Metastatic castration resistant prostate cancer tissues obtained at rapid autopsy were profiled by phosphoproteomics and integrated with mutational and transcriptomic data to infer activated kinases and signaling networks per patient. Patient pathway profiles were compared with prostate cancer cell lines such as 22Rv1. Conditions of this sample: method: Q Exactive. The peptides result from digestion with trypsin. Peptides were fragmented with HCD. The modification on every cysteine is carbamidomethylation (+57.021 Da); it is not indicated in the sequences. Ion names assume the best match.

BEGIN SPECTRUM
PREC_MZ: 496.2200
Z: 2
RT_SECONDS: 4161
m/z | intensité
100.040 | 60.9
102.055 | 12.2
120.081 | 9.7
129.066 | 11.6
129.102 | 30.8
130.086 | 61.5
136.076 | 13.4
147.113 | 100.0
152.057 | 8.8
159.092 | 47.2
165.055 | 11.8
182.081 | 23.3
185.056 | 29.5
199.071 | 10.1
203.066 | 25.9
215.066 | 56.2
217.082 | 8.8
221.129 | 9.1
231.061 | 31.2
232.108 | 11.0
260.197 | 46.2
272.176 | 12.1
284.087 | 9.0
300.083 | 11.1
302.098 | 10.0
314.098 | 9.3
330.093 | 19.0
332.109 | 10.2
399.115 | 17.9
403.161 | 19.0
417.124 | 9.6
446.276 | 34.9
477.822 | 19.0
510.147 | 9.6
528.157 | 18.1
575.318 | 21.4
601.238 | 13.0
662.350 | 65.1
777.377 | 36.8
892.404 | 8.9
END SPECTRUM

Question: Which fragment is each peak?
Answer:
  147.11 y1 +K
  260.20 y2 +L
  446.28 y3 +W
  575.32 y4 +E
  662.35 y5 +S
  777.38 y6 +D
  892.40 y7 +D
  100.04 b1 +[Acetyl]-G
  215.07 b2 +D
  330.09 b3 +D
  417.12 b4 +S
  129.10 y1-H2O
  130.09 y1-NH3
  399.12 b4-H2O
  528.16 b5-H2O
  302.10 a3
  185.06 int(DS-H2O)
  199.07 int(SE-H2O)
  203.07 int(DS)
  217.08 int(SE)
  231.06 int(DD)
  314.10 int(DSE-H2O)
  332.11 int(DSE)
  403.16 int(SEW)
  102.06 imm E
  159.09 imm W

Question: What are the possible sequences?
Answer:
1) [Acetyl]-GDDSEWLK (prob. 99%)

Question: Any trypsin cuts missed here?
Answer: Count: 0.

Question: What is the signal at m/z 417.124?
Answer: The signal at m/z 417.124 corresponds to b4, namely the first 4 residues (GDDS), charge 1+.

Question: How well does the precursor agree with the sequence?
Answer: The error is -4.0 ppm relative to the theoretical m/z of 496.2220.